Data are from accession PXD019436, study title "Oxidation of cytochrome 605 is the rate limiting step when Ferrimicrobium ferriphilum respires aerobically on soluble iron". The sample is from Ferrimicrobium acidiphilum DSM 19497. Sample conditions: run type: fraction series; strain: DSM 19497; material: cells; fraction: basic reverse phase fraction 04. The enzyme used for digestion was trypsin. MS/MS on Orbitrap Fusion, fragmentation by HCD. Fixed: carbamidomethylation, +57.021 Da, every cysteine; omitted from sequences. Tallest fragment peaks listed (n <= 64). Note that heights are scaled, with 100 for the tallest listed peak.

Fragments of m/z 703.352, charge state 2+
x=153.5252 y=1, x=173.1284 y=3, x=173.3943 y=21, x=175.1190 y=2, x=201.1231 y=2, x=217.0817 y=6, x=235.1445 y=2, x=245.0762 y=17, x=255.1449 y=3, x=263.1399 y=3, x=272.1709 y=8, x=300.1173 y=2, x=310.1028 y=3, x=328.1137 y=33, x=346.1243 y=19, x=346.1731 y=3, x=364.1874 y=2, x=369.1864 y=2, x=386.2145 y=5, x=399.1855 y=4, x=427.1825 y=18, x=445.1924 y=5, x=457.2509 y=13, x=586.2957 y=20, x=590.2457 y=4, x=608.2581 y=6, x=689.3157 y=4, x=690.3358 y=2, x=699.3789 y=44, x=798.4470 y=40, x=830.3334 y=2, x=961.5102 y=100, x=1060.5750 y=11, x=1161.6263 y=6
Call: DETVYVIEANPR
ID confidence: 99%
Modifications: none
Formula: C61H96N16O22
Intensity explained: 91%
Bond coverage: 10 of 11
Organism: Ferrimicrobium acidiphilum
Neutral mass: 1404.689 Da
Residues whose order the peaks leave open: D1-E2
Fragment annotation: y1 (175.1190), y2 (272.1709), y3 (386.2145), y4 (457.2509), y5 (586.2957), y6 (699.3789), y7 (798.4470), y8 (961.5102), y9 (1060.5750), y10 (1161.6263), b2 (245.0762), b3 (346.1243), b4 (445.1924), b5 (608.2581), y2-NH3 (255.1449), y3-NH3 (369.1864), b3-H2O (328.1137), b4-H2O (427.1825), b5-H2O (590.2457), b6-H2O (689.3157), a2 (217.0817), int(TV-CO) (173.1284), int(TV) (201.1231), int(VY-CO) (235.1445), int(VY) (263.1399), int(TVY-H2O) (346.1731), int(TVY) (364.1874)